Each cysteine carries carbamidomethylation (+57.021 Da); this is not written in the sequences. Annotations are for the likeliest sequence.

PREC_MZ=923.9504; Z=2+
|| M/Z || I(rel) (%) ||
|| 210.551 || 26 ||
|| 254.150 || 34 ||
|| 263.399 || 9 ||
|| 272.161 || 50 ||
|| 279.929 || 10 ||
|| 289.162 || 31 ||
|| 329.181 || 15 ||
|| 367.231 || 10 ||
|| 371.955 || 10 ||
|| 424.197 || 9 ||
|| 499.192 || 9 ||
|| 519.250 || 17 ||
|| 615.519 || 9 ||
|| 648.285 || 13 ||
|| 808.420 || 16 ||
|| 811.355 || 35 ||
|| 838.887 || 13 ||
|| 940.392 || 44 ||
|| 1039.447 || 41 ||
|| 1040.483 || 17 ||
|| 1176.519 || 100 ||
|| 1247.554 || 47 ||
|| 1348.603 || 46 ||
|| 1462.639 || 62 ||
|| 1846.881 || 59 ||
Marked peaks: b3-H2O 254.15, b3 272.16, y2 289.16, TIN internal 329.18, b4-H2O 367.23, y4 519.25, y5 648.29, b8 808.42, y6 811.36, y14++ 838.89, y7 940.39, y8 1039.45, y9 1176.52, y10 1247.55, y11 1348.60, y12 1462.64, p 1846.88
Potential peptides: {"GITINTAHVEYETENR": 0.99}
Mods: none
Elemental formula: C78H123N23O29
Precursor mass error: +0.3 ppm
Matched intensity: 86%
Bond coverage: 12 of 15
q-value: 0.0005
Protein match: Elongation factor Tu (tuf, B1XI63)
Neutral mass: 1845.886 Da
Order not fixed by the main ion series: G1-I2, T13-E14, N15-R16

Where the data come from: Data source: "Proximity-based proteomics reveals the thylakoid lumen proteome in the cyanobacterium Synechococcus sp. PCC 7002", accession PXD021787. Species listed for the study: Synechococcus sp. and Picosynechococcus sp. PCC 7002. Conditions of this sample: strain: PCC 7002; material: cells; medium: A+ medium, 37 °C, continuous light; treatment: biotin-phenol 2.5 mM 30 min then H2O2 10 mM 1 min (APEX2 labelling); extract: streptavidin enrichment of biotinylated proteins, on-bead trypsin digest. Proteolysis: trypsin. Instrument = Q Exactive HF-X. The software merged each recognised isotope cluster into one peak at charge 1.